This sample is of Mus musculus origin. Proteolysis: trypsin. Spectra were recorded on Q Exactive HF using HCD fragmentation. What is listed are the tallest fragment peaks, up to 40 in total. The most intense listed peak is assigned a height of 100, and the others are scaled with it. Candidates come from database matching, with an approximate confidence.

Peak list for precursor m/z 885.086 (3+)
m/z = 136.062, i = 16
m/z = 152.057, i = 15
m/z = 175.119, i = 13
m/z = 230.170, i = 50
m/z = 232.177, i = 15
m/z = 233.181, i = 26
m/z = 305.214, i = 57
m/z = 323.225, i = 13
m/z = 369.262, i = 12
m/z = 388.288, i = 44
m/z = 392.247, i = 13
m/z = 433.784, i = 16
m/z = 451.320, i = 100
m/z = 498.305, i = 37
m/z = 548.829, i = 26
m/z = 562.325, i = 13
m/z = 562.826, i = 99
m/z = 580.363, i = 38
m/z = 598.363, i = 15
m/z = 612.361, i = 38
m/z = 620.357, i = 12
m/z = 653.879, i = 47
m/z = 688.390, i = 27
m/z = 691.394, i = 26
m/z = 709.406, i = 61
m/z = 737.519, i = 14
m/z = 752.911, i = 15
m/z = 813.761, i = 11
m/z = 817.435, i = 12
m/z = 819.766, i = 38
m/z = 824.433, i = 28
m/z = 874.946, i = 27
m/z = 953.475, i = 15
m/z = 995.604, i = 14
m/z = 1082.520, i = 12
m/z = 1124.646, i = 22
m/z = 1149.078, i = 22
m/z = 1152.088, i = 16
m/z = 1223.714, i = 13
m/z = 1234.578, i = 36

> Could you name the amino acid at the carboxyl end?
K = lysine.

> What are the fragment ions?
451.32 is y1; 580.36 is y2; 709.41 is y3; 824.43 is y4; 953.48 is y5; 1082.52 is y6; 737.52 is b1; 369.26 is b1++; 433.78 is b2++; 995.60 is b3; 498.31 is b3++; 1124.65 is b4; 562.83 is b4++; 1223.71 is b5; 612.36 is b5++; 691.39 is y3-H2O; 653.88 is b6-H3PO4++; 305.21 is tag ion

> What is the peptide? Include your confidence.
(tmtpro)-K(tmtpro)EEEVT(ph)S(ph)EEDEEK(tmtpro)
Probability correct: 99%
Other contenders: nothing close

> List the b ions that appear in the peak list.
b1, b2, b3, b4 and b5.

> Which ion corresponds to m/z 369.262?
m/z: 369.262 | Ion: b1++ | Description: the first residue (K), charge 2+

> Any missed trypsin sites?
1, after K1.

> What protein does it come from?
DNA-directed RNA polymerase III subunit RPC7-like (Polr3gl, Q8R0C0), residues 157 to 169.